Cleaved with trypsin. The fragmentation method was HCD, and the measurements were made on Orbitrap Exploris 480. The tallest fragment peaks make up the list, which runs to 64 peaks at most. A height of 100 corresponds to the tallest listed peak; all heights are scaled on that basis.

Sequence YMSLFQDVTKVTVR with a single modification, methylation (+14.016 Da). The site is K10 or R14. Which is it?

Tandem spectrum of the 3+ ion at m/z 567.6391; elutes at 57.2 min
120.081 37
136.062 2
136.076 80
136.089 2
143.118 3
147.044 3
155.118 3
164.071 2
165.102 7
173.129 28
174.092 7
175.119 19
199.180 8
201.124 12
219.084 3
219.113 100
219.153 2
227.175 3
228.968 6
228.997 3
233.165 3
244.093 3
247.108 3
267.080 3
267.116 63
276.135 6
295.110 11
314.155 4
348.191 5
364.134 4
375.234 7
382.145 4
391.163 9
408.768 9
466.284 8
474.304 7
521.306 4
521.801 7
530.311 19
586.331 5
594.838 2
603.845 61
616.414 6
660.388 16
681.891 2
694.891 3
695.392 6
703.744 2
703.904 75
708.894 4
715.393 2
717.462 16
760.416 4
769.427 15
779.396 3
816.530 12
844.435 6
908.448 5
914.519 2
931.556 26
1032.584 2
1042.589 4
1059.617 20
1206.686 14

Ion(s) y(1) at 175.119, y(3) at 375.234 and y(4) at 474.304: match for K10, no match for R14. Modification site K10, peptide YMSLFQDVTK(+14.02)VTVR.

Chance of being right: 0.90
Annotation:
136.076 imm Y
703.904 y(12)++
267.116 a(2)
603.845 y(10)++
120.081 imm F
173.129 internal SL-CO
931.556 y(8)
1059.617 y(9)
175.119 y(1)
530.311 y(9)++
660.388 y(11)++
717.462 y(6)
769.427 y(13)++
1206.686 y(10)
816.530 y(7)
201.124 internal SL
295.110 b(2)
391.163 internal FQD
408.768 y(7)++
466.284 y(8)++
474.304 y(4)
521.801 y(9)-NH3++
375.234 y(3)
616.414 y(5)
695.392 y(12)-NH3++
276.135 internal FQ
348.191 internal SLF
364.134 b(3)-H2O
1042.589 y(9)-NH3
382.145 b(3)
521.306 y(9)-H2O++
760.416 y(13)-H2O++
244.093 internal QD
594.838 y(10)-H2O++